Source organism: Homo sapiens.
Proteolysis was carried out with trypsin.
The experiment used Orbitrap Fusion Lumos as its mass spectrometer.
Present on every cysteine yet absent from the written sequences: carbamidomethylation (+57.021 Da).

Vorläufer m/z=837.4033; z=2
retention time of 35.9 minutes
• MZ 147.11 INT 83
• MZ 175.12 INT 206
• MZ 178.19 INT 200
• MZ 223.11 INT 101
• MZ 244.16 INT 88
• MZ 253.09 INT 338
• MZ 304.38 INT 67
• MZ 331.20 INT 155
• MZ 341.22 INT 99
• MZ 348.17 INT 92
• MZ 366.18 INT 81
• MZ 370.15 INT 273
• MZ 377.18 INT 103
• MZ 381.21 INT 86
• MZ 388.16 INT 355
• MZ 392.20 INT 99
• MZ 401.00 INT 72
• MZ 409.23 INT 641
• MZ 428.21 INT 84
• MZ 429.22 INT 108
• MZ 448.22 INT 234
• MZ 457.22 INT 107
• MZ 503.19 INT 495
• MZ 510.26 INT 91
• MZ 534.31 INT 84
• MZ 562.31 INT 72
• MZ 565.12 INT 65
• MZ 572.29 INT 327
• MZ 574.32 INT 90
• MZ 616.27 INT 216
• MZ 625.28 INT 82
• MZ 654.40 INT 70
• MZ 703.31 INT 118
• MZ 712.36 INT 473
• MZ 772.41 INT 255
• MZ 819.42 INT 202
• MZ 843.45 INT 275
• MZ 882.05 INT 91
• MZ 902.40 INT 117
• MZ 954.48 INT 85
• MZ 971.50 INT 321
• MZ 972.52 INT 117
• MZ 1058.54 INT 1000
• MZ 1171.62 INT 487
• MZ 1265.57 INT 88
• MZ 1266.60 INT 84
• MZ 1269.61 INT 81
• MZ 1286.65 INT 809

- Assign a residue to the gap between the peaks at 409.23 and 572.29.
  A gap of 163.06 fits tyrosine (Y), residue mass 163.06.

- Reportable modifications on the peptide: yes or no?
  None.

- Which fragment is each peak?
  y1	175.12
y3	409.23
y4	572.29
y6	772.41
y7	843.45
y8	971.50
y9	1058.54
y10	1171.62
y11	1286.65
y12^2	712.36
b3	388.16
b4	503.19
b5	616.27
b8	902.40
b11	1265.57
y3-NH3	392.20
y8-NH3	954.48
b3-H2O	370.15
a2	223.11
HD internal	253.09
HDL internal	366.18

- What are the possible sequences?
  SYHDLSQASLYPHR [high]

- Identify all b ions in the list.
  b3, b4, b5, b8 and b11.

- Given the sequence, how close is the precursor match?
  Since the calculated m/z is 837.4052, the error works out to -2.2 ppm.